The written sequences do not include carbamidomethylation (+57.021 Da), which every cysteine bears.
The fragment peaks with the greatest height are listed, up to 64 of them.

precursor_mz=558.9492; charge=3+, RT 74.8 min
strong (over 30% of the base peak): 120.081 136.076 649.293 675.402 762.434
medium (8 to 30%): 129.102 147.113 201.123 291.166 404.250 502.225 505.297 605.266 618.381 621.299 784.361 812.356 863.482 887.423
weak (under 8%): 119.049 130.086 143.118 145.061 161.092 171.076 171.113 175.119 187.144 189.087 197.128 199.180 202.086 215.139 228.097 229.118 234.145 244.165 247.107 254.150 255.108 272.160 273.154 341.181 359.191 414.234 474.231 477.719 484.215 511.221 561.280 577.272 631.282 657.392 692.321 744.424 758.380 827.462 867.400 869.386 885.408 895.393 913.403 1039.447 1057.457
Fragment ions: 147.113 -> y1; 234.145 -> y2; 291.166 -> y3; 404.250 -> y4; 505.297 -> y5; 618.381 -> y6; 675.402 -> y7; 762.434 -> y8; 863.482 -> y9; 502.225 -> b4; 649.293 -> b5; 812.356 -> b6; 913.403 -> b7; 1057.457 -> b9; 129.102 -> y1-H2O; 130.086 -> y1-NH3; 273.154 -> y3-H2O; 657.392 -> y7-H2O; 744.424 -> y8-H2O; 255.108 -> b2-NH3; 484.215 -> b4-H2O; 631.282 -> b5-H2O; 895.393 -> b7-H2O; 1039.447 -> b9-H2O; 474.231 -> a4; 621.299 -> a5; 784.361 -> a6; 885.408 -> a7; 143.118 -> int. GL-CO; 145.061 -> int. SG; 161.092 -> int. TS-CO; 171.076 -> int. TS-H2O; 171.113 -> int. GL; 187.144 -> int. LT-CO; 189.087 -> int. TS; 197.128 -> int. LT-H2O; 215.139 -> int. LT; 254.150 -> int. GLT-H2O; 272.160 -> int. GLT; 359.191 -> int. TSGL; 120.081 -> Imm-F; 136.076 -> Imm-Y
Candidate: DRETFYTSGLTLGSK
Conf.: confident
Calculated mass: 1673.8261 Da; Precursor mass error: -0.2 ppm; Matched intensity: 82%; Bond coverage: 11 of 14; From protein: Profilin (LOC127364445, A0A8P4GBD8); Location: 54-68; Organism: Dicentrarchus labrax; Residues whose order the peaks leave open: D1-T4

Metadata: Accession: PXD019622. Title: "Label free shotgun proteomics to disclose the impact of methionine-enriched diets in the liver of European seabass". Sample: Dicentrarchus labrax. Recorded for this sample: material: liver; time: 85 days of feeding. The protein sample was treated with trypsin for digestion. Acquisition instrument: Q Exactive.